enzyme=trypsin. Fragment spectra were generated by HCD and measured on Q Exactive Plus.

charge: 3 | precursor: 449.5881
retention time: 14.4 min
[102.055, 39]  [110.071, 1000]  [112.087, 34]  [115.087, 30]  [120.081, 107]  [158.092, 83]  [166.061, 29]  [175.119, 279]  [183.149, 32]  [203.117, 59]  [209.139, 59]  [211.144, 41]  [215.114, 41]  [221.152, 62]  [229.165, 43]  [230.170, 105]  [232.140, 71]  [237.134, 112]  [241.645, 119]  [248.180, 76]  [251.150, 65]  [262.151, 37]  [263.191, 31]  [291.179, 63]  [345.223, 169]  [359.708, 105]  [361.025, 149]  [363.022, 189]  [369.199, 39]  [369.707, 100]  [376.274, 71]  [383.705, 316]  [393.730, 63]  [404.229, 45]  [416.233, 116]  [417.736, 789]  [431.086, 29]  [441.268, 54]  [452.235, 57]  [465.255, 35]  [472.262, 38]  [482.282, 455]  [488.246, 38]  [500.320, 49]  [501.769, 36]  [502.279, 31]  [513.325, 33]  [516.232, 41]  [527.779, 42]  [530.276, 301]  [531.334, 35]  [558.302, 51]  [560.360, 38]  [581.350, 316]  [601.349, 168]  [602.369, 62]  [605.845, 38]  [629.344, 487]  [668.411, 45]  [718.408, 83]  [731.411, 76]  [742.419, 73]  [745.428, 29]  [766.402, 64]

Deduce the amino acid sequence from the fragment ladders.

Charge 3+ and m/z 449.5881 put the neutral mass of the precursor at 1345.742 Da.

We read the y series from the C-terminus, starting from water plus a proton (19.018):
y1 175.119: +156.101 = R
y2 232.140: +57.021 = G
y3 345.223: +113.083 = L/I
y4 482.282: +137.059 = H
y5 581.350: +99.068 = V
y6 718.408: +137.058 = H
Delta (MH+ - last y): 628.34 = an unread stretch

The b-ion series, read from the N-terminus, with a start of 1.007 (one proton):
b ion 416.233: +415.226 = a gap that fits W, or A + D, or E + G, after taking off the terminal +229.16 (order open)
b ion 530.276: +114.043 = N
b ion 629.344: +99.068 = V
b ion 766.402: +137.058 = H

Sequence with mass gaps: (415.226 Da)NVHVHLGR. L is written for L/I.

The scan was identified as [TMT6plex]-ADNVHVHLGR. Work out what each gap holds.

415.226 = [TMT6plex]-AD (calculated 415.227)
The peptide's calculated mass is 1345.742 Da.

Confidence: confident, 99%
Peak assignments: 175.119 (y1), 232.140 (y2), 345.223 (y3), 482.282 (y4), 241.645 (y4 2+), 581.350 (y5), 291.179 (y5 2+), 718.408 (y6), 359.708 (y6 2+), 416.233 (b2), 530.276 (b3), 629.344 (b4), 766.402 (b5), 383.705 (b5 2+), 501.769 (b7 2+), 158.092 (y1-NH3), 215.114 (y2-NH3), 465.255 (y4-NH3), 502.279 (a3), 601.349 (a4), 209.139 (VH-CO internal), 237.134 (VH internal), 251.150 (HL internal), 110.071 (immonium H), 112.087 (immonium R-NH3), 230.170 (cleaved tag)
Apparently also in the isolation window: [TMT6plex]-LTSAEVM[Oxidation]GHR, 3+, precursor 449.24. Ions: 369.199 (y3), 516.232 (y4), 531.334 (b3), 602.369 (b4), 731.411 (b5)